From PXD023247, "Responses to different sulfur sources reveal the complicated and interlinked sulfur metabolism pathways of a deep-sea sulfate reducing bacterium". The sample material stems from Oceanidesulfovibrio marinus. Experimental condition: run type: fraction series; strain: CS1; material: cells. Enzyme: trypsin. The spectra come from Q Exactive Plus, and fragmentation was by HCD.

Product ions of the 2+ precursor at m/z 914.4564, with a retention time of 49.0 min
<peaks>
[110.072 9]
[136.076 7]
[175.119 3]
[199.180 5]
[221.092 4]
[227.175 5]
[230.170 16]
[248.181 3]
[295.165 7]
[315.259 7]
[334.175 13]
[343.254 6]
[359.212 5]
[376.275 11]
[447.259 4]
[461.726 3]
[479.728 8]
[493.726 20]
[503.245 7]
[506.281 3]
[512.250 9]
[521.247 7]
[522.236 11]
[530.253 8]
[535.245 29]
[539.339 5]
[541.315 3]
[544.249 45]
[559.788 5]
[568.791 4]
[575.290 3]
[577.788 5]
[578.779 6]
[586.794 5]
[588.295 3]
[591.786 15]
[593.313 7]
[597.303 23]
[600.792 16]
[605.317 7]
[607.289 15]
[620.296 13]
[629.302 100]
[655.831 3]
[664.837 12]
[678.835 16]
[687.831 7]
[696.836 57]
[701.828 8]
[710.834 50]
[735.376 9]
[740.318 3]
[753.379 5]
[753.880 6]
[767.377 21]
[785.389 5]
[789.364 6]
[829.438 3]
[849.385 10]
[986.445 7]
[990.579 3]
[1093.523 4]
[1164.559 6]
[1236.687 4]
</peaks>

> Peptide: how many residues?
13 residues in total.

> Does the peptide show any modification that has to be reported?
Yes, the following: a TMT 6/10/11-plex tag on the N-terminus and oxidation on M2.

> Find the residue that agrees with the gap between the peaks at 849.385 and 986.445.
Taking the difference yields 137.060, in agreement with histidine (H), residue mass 137.059.

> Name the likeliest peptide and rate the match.
[TMT6plex]-IM[Oxidation]DEDHTLGYLLY [almost certain]

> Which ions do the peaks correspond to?
- H immonium, 110.072
- Y immonium, 136.076
- internal LL-28, 199.180
- internal GY, 221.092
- internal LL, 227.175
- tag ion, 230.170
- y2, 295.165
- a1, 315.259
- internal LGY, 334.175
- b1, 343.254
- internal LGYL, 447.259
- b6^2+, 493.726
- b7-18^2+, 535.245
- b3-64, 541.315
- b7^2+, 544.249
- b8-18^2+, 591.786
- b8^2+, 600.792
- b3, 605.317
- b9-18^2+, 620.296
- b9^2+, 629.302
- b10-18^2+, 701.828
- b10^2+, 710.834
- b11^2+, 767.377
- b5-64, 785.389
- b5, 849.385
- b6, 986.445